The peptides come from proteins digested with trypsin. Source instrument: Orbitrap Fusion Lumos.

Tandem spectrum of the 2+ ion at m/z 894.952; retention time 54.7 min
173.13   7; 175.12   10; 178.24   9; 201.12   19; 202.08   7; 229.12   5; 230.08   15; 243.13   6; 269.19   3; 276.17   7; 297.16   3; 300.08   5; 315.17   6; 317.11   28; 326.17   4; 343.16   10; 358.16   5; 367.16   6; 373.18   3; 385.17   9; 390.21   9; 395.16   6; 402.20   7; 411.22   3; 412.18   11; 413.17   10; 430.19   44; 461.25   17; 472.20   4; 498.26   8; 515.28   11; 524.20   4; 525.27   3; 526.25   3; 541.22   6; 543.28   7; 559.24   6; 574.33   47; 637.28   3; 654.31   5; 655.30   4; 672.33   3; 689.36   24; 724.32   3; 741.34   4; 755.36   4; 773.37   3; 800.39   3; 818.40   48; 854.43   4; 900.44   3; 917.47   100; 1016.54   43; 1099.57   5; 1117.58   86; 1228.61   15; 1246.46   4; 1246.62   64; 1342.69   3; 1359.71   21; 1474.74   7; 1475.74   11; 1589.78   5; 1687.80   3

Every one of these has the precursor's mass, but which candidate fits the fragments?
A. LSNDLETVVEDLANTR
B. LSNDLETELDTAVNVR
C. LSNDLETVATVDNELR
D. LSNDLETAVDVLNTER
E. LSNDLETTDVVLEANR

LSNDLETVVEDLANTR, listed as A.

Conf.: 0.99
Peak identities: [(917.47, "y8"), (1117.58, "y10"), (1246.62, "y11"), (818.40, "y7"), (574.33, "y5"), (430.19, "b4"), (1016.54, "y9"), (317.11, "internal-SND"), (689.36, "y6"), (1359.71, "y12"), (201.12, "b2"), (461.25, "y4"), (230.08, "internal-ND"), (1228.61, "y11-18"), (1475.74, "y13 iso1"), (412.18, "b4-18"), (515.28, "a5"), (343.16, "internal-NDL"), (413.17, "b4-17"), (175.12, "y1"), (390.21, "y3"), (402.20, "a4"), (202.08, "internal-SN"), (543.28, "b5"), (1474.74, "y13"), (276.17, "y2"), (173.13, "a2"), (315.17, "b3"), (243.13, "internal-LE"), (229.12, "internal-DL"), (1099.57, "y10-18"), (358.16, "internal-DLE"), (654.31, "b6-18"), (755.36, "b7-18"), (854.43, "b8-18"), (472.20, "internal-NDLE"), (655.30, "b6-17"), (900.44, "y8-17"), (526.25, "b5-17"), (773.37, "b7"), (297.16, "b3-18"), (373.18, "y3-17"), (525.27, "b5-18"), (1342.69, "y12-17"), (800.39, "y7-18")]